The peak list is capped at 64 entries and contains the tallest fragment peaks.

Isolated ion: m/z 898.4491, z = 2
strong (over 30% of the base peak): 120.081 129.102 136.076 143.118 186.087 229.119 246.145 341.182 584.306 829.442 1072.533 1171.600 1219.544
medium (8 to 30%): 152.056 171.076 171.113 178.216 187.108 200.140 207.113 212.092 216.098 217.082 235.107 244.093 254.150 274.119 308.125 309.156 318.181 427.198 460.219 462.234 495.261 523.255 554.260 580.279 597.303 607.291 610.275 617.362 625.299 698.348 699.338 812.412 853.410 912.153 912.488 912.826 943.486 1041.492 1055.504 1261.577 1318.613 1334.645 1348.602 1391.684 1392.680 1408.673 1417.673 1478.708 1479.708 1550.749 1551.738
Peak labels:
ion	m/z
immonium F	120.081
immonium Y	136.076
a2	143.118
b2	171.113
internal-AN	186.087
internal-FS-CO	207.113
internal-EN-CO	216.098
y2-NH3	229.119
internal-FS	235.107
internal-EN	244.093
y2	246.145
internal-SGY	308.125
b3	318.181
internal-PDK	341.182
b5	462.234
internal-PDKTAA	584.306
a6	597.303
b6-H2O	607.291
y6	617.362
b6	625.299
y8-NH3	812.412
y8	829.442
b8	853.410
y9	943.486
y10-NH3	1055.504
y10	1072.533
y11	1171.600
y13	1391.684
y13 M+1	1392.680
b13	1408.673
y14	1478.708
b14	1479.708
b15	1550.749
Putative peptide: GIFSGYVENPDKTAANI
Probability: 0.99
Competing matches: none close
Formula: C80H122N20O27
Calculated monoisotopic mass: 1794.8788 Da
Mass error: +2.7 ppm
Share of listed intensity explained: 62%
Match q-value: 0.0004
Protein's organism: Homo sapiens
Measured neutral mass: 1794.884 Da

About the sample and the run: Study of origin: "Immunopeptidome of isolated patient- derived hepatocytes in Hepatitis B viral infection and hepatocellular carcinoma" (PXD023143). Organism: Homo sapiens. Conditions of this sample: extract: HLA-I bound peptides (immunoprecipitation). The peptides were measured without protease digestion. Fragmentation: HCD; instrument: Orbitrap Fusion Lumos.